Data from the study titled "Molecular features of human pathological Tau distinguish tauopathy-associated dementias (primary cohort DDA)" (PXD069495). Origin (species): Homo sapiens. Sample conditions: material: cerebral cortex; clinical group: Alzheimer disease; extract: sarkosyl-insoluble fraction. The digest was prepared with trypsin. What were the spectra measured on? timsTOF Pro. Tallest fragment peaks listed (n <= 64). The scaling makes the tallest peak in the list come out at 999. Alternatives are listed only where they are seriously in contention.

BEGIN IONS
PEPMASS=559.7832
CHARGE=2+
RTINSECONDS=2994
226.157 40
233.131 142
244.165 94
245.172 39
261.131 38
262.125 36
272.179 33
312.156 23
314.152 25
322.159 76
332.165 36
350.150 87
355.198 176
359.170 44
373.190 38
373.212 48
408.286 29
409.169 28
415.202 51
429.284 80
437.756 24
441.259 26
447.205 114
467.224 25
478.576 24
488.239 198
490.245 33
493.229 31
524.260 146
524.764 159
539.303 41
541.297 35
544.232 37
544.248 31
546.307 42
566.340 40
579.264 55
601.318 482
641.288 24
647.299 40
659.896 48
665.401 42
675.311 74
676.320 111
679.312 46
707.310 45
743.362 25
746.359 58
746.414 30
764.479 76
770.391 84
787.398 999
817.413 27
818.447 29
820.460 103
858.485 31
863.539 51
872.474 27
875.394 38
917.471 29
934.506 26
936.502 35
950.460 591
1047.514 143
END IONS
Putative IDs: {"APYWLDEPK": "near certain"}
Modified residues: none; Elemental formula: C54H75N11O15; Theoretical neutral mass: 1117.5444 Da; Mass error: +6.6 ppm; Explained intensity: 64%; Organism: Homo sapiens; Observed mass: 1117.552 Da; Peptide ends: one end was not made by the enzyme
Marked peaks: 226.16 [y2-H2O]; 244.17 [y2]; 314.15 [b3-H2O]; 332.17 [b3]; 350.15 [int. YW]; 355.20 [y3-H2O]; 373.21 [y3]; 447.21 [int. PYW]; 467.22 [y7-NH3 2+]; 488.24 [y4]; 524.26 [y8 2+]; 524.76 [y8 2+ M+1]; 601.32 [y5]; 675.31 [int. PYWLD]; 746.36 [b6]; 787.40 [y6]; 875.39 [b7]; 950.46 [y7]; 1047.51 [y8]